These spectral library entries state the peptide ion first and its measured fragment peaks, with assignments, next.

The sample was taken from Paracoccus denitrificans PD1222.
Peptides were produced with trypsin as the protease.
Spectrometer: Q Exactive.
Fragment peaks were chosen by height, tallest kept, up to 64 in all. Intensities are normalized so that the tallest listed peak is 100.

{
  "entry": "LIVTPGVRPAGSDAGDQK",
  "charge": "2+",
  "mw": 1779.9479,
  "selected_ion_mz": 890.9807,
  "peaks": {"1634.846": [7.4, "b17+"],"1555.767": 7.3,"1554.790": [22.8, "y16+"],"1537.775": [6.1, "y16-NH3+"],"1506.783": [77.4, "b16+"],"1455.727": [21.2, "y15+"],"1438.712": [5.1, "y15-NH3+"],"1354.674": [76.9, "y14+"],"1337.644": [14.4, "y14-NH3+"],"1280.619": 7.0,"1263.705": [37.8, "b13+"],"1257.608": [7.5, "y13+"],"1226.574": 5.1,"1181.552": 5.3,"1080.502": 14.4,"945.423": [12.6, "y10+"],"882.478": [5.9, "precursor-NH3++"],"837.415": 4.5,"836.538": [5.2, "b8+"],"834.441": [4.6, "y17++"],"777.900": [17.0, "y16++"],"775.426": 18.9,"728.361": [17.2, "y15++"],"677.841": [32.3, "y14++"],"518.257": [43.2, "y5+"],"447.217": [6.8, "y4+"],"427.291": [20.7, "b4+"],"390.199": [4.4, "y3+"],"326.245": [29.8, "b3+"],"314.206": [4.0, "int(IVT)"],"275.171": [70.1, "y2+"],"258.145": [62.4, "y2-NH3+"],"257.161": [27.2, "y2-H2O+"],"239.151": 7.2,"227.176": [100.0, "b2+"],"201.123": [23.5, "int(VT)"],"199.181": [71.2, "a2+"],"175.119": 4.3,"173.129": [3.8, "int(VT-CO)"],"147.113": [19.5, "y1+"],"130.087": [6.8, "y1-NH3+"],"129.102": [18.7, "y1-H2O+"]}
}
Confidence in the match: 99%

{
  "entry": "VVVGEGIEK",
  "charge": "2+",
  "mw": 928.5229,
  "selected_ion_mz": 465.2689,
  "peaks": {"830.461": [3.8, "y8+"],"731.393": [34.5, "y7+"],"713.385": [1.3, "y7-H2O+"],"632.325": [16.6, "y6+"],"630.351": 2.1,"585.293": 1.5,"575.304": [2.8, "y5+"],"557.293": [2.2, "y5-H2O+"],"456.244": 1.9,"446.261": [5.5, "y4+"],"428.251": [5.1, "y4-H2O+"],"389.239": [1.1, "y3+"],"357.177": [2.6, "int(GEGI)"],"343.162": [3.3, "int(VGEG)"],"329.180": 2.2,"286.140": [1.3, "int(VGE)"],"276.156": [7.4, "y2+"],"258.145": [4.7, "y2-H2O+"],"244.093": [3.4, "int(GEG)"],"240.134": 1.7,"229.131": 1.9,"228.135": 7.3,"211.108": 3.4,"199.144": [34.6, "b2+"],"187.071": [1.6, "int(GE)"],"175.119": 3.0,"174.055": 3.0,"171.149": [81.0, "a2+"],"159.101": 1.9,"157.097": [1.6, "int(VG)"],"147.113": [2.8, "y1+"],"146.060": 1.2,"143.154": 1.1,"143.118": 1.4,"130.087": [1.2, "y1-NH3+"],"129.102": [2.7, "y1-H2O+"],"117.103": 6.0,"116.082": 1.0,"102.055": [1.0, "imm(E)"],"100.088": 1.5,"88.051": 2.9,"87.080": 1.9,"86.097": [3.9, "imm(L/I)"],"84.082": [1.4, "imm(K-NH3)"],"72.082": [100.0, "imm(V)"],"70.066": 2.3,"66.609": 1.8}
}
Confidence in the match: 99%

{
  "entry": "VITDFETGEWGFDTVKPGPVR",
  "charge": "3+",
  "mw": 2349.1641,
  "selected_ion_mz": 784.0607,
  "peaks": {"1381.681": 9.7,"1358.729": [17.5, "y12+"],"1341.735": 12.6,"1268.613": 18.2,"1238.656": 15.4,"1172.648": [31.8, "y11+"],"1153.576": 71.4,"1152.573": 25.2,"1142.640": 19.0,"1110.594": 39.3,"1069.520": [22.6, "y19++"],"1056.525": 8.9,"1039.560": 50.8,"1029.555": 21.6,"1018.996": [8.2, "y18++"],"985.482": 10.5,"984.477": 8.5,"968.551": [13.2, "y9+"],"961.483": [9.1, "y17++"],"926.476": 55.8,"900.518": 14.5,"887.943": [12.6, "y16++"],"855.436": 31.4,"854.448": 10.2,"853.532": [10.8, "y8+"],"823.419": [23.9, "y15++"],"772.894": [15.2, "y14++"],"740.363": 12.0,"726.394": 27.0,"679.872": [13.7, "y12++"],"653.409": [20.0, "y6+"],"641.330": 8.5,"577.293": 9.3,"570.301": 17.6,"528.245": 10.9,"525.317": [70.6, "y5+"],"524.286": 9.3,"493.193": [8.4, "int(TDFE)"],"459.294": 9.9,"457.206": 14.4,"439.196": 9.5,"426.271": [10.5, "int(TVKP)"],"386.167": 16.3,"373.209": 8.6,"364.149": [13.4, "int(TDF)"],"341.145": 9.5,"329.146": 10.9,"315.131": 11.0,"313.188": 15.0,"277.119": 9.0,"244.093": 12.0,"235.108": 11.0,"227.175": 23.3,"217.082": 9.2,"213.160": [45.0, "b2+"],"207.114": 10.9,"204.135": 11.2,"200.103": 25.0,"199.181": 31.8,"186.088": 65.8,"185.165": [100.0, "a2+"],"175.119": [21.6, "y1+"],"169.098": 18.0,"169.061": 22.3}
}
Confidence in the match: 99%

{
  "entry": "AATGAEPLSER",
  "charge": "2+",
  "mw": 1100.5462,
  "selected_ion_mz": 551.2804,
  "peaks": {"965.457": 15.1,"959.480": [13.9, "y9+"],"908.438": 7.0,"901.468": 13.8,"858.433": [34.8, "y8+"],"844.435": 3.3,"801.412": [24.1, "y7+"],"763.375": 3.4,"730.375": [25.0, "y6+"],"712.363": [3.8, "y6-H2O+"],"680.334": 10.8,"609.298": 7.6,"601.332": [100.0, "y5+"],"584.311": [3.5, "y5-NH3+"],"542.759": 8.0,"520.758": 3.4,"519.766": 32.9,"510.759": 7.6,"506.757": [3.9, "y10-H2O++"],"494.229": 8.8,"483.216": [3.9, "b6-H2O+"],"391.195": [8.9, "y3+"],"354.177": [7.7, "b5-H2O+"],"315.131": 8.5,"301.168": [9.4, "y5++"],"287.135": [3.9, "y2-NH3+"],"283.141": [8.5, "b4-H2O+"],"266.124": 5.5,"258.145": 7.7,"258.109": [7.0, "int(GAE)"],"248.114": 10.6,"246.156": 20.6,"244.129": [4.3, "b3+"],"244.093": 16.2,"240.097": [3.6, "int(GAE-H2O)"],"230.114": [22.7, "int(ATG)"],"212.104": [13.4, "int(ATG-H2O)"],"201.087": 11.4,"199.108": 6.6,"195.088": 26.1,"187.071": 6.8,"185.092": 4.0,"175.119": [18.7, "y1+"],"173.093": 4.0,"172.072": 3.4,"167.093": 6.7,"159.077": 21.4,"147.113": 15.9,"143.118": 3.9,"143.082": [27.1, "b2+"],"138.065": 5.9,"131.081": 6.9,"130.087": 10.3,"129.102": 21.8,"129.066": 21.5,"120.081": 19.0,"115.087": [32.1, "a2+"],"110.079": 3.3,"110.072": 87.5,"102.056": [11.9, "imm(E)"],"101.072": 14.5,"86.097": [12.0, "imm(L/I)"],"84.082": 11.0,"84.045": [12.2, "imm(E-H2O)"]}
}
Confidence in the match: 99%

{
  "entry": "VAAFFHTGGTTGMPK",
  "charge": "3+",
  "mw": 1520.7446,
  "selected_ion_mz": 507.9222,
  "peaks": {"986.475": [8.5, "y10+"],"977.480": 5.1,"969.519": 7.4,"849.412": [17.1, "y9+"],"840.478": 7.1,"793.382": 5.4,"775.434": 12.2,"748.369": [11.8, "y8+"],"745.415": 4.5,"735.378": 4.4,"727.391": 8.7,"711.844": [7.7, "y14++"],"695.341": 5.8,"694.842": 5.1,"680.300": 8.9,"676.327": [8.4, "y13++"],"662.362": 5.2,"646.342": 24.3,"639.827": 5.3,"639.326": 4.7,"614.309": 11.4,"575.307": 11.1,"558.266": [4.9, "y11-H2O++"],"553.791": 5.3,"551.260": 5.4,"543.272": 9.9,"523.269": 7.6,"503.239": [4.7, "int(AFFH)"],"493.741": [10.0, "y10++"],"484.736": [9.0, "y10-H2O++"],"438.175": 8.0,"406.213": 13.7,"394.122": 5.4,"340.144": 5.2,"325.187": 5.8,"309.131": 6.3,"290.150": [7.3, "int(AAF)"],"285.135": [7.2, "int(FH)"],"275.172": 14.5,"272.169": 5.3,"269.106": 4.4,"246.127": 4.8,"244.166": [48.7, "y2+"],"243.134": 13.1,"242.150": [13.2, "b3+"],"231.061": 14.2,"226.155": [10.3, "y2-H2O+"],"219.113": [6.6, "int(AF)"],"215.139": 34.5,"204.135": 12.4,"197.128": 4.8,"195.089": 4.8,"191.118": [6.6, "int(AF-CO)"],"175.119": 6.0,"173.092": 6.1,"171.113": [33.3, "b2+"],"165.103": 4.7,"147.113": [16.8, "y1+"],"143.118": [51.2, "a2+"],"136.076": 100.0,"130.087": [10.0, "y1-NH3+"],"129.103": [27.8, "y1-H2O+"],"120.081": [48.6, "imm(F)"],"110.072": [65.3, "imm(H)"]}
}
Confidence in the match: 99%